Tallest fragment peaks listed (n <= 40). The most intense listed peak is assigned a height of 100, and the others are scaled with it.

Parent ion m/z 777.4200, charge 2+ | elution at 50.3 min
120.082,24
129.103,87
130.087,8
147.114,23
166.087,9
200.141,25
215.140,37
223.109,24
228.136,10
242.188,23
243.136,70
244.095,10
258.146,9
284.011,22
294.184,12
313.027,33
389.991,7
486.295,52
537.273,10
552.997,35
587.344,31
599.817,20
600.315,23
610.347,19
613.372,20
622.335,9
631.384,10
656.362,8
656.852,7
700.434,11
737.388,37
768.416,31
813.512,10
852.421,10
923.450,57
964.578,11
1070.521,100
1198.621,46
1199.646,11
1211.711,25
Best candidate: AKRKFADSLNEFK 90%
Formula: C70H112N20O20
Taxon: Homo sapiens
Order not fixed by the main ion series: A1-K2, S8-L9, N10-E11
Identified fragments: Imm-F 120.082, y1-H2O 129.103, y1-NH3 130.087, y1 147.114, b2 200.141, int. LN 228.136, int. NE 244.095, y2 294.184, y4 537.273, y10^2 599.817, y10^2 13C 600.315, b11-NH3^2 622.335, y6 737.388, precursor-H2O^2 768.416, y7 852.421, y8 923.450, y9 1070.521, y10 1198.621

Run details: The biological source of the sample is Homo sapiens. The method of fragmentation was HCD.